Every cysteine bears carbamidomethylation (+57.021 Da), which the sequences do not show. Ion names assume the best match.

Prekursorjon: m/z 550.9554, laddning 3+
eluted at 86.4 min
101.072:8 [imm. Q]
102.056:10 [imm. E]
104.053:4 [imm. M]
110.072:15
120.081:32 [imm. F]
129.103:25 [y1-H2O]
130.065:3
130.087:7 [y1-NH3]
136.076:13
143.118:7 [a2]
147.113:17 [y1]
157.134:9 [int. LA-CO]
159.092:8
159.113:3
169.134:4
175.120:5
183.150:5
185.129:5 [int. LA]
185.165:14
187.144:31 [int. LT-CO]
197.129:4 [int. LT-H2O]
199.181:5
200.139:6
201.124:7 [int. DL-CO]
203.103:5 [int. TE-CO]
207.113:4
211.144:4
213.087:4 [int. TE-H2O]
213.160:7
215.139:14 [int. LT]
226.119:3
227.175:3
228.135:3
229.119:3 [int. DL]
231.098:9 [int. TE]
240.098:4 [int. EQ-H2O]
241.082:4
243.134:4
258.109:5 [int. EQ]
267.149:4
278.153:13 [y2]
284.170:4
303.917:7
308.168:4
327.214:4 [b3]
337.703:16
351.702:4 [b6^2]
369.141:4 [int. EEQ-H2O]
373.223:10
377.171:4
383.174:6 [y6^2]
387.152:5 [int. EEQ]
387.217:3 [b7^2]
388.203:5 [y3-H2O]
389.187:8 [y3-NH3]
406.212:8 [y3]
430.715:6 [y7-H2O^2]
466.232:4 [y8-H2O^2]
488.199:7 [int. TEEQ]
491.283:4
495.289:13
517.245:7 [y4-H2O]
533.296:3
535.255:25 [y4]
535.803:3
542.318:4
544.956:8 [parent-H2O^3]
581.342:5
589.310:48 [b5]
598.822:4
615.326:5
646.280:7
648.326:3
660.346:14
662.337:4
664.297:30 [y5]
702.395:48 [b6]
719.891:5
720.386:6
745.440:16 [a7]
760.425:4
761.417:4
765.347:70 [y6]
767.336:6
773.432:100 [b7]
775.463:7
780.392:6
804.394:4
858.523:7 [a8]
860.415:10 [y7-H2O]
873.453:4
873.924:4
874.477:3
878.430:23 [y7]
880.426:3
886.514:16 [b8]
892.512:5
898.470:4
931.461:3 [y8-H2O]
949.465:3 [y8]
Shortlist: {"GIRFDLALTEEQMK": "very high, 99%"}
PTMs: none; Calculated monoisotopic mass: 1649.8447 Da; Error: -0.2 ppm; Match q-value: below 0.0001; Source protein: Large ribosomal subunit protein bL19m (Mrpl19, Q9D338); Location: 242-255; Species: Mus musculus; Neutral mass: 1649.844 Da; Residues whose order the peaks leave open: G1-R3, F4-D5

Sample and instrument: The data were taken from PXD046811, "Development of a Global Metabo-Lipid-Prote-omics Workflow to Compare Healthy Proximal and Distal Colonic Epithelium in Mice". The biological material was derived from Mus musculus. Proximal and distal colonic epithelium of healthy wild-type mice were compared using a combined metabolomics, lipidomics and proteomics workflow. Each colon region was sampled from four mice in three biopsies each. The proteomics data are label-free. Conditions of this sample: genotype: wild type; health: healthy. Protein cleavage by trypsin. MS/MS on Q Exactive HF-X, fragmentation by HCD.